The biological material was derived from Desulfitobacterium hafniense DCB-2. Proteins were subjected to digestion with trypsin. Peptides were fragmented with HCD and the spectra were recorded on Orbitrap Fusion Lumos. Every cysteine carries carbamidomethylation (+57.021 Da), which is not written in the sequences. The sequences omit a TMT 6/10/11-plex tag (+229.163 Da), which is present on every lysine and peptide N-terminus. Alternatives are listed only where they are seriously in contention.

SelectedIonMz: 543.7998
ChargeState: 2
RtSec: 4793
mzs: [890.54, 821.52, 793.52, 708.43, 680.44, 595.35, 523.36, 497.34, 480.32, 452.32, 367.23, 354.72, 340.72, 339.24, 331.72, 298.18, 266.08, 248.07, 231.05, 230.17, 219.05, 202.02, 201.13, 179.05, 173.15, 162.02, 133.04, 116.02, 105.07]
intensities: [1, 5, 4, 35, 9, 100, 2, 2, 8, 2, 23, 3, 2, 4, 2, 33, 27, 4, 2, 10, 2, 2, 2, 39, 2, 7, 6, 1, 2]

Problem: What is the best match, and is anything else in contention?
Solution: HIDLISC
Certainty: 0.99

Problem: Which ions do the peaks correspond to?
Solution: {"b3": 595.35, "y1": 179.05, "b4": 708.43, "y2": 266.08, "b1": 367.23, "cleaved tag": 230.17, "a4": 680.44, "b2": 480.32, "imm. C(cam)": 133.04, "b5": 821.52, "a1": 339.24, "a5": 793.52, "y2-H2O": 248.07, "b4++": 354.72, "internal-IS": 201.13, "a2": 452.32, "b6-H2O": 890.54}

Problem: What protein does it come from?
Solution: Aldehyde oxidase and xanthine dehydrogenase molybdopterin binding (Dhaf_3146, B8G1B6), residues 831 to 837.

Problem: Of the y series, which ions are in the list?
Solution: y1 and y2.